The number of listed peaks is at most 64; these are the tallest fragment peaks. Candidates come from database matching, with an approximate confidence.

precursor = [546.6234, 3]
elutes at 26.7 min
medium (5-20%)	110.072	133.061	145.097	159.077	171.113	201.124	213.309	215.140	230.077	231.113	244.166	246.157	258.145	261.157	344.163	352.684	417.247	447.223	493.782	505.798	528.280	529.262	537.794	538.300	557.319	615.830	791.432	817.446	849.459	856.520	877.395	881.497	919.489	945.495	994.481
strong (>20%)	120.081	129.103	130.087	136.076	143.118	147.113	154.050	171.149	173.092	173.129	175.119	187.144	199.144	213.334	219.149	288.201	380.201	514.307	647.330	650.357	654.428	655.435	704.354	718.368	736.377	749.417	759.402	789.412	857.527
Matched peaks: 175.119 (y1), 246.157 (y2), 647.330 (y5), 718.368 (y6), 789.412 (y7), 736.377 (b9), 849.459 (b10), 110.072 (imm H)
Suggested sequence: IHGASGGVGIAAC(+57.02)QIAR, 90%
Modified residues: carbamidomethylation on C13; Elemental formula: C68H116N24O21S; Bond coverage: 6 of 16; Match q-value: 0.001; Protein: Crystallin, zeta (quinone reductase) (cryz, A5PN39); Species: Danio rerio; Termini: one end was not made by the enzyme; Order not fixed by the main ion series: I1-G9, C13-I15

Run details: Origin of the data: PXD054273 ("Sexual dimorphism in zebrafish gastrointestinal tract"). Derived from Danio rerio. The sample: material: gastrointestinal tract. The peptides result from digestion with trypsin. Tandem mass spectra were obtained on Q Exactive HF by means of HCD fragmentation.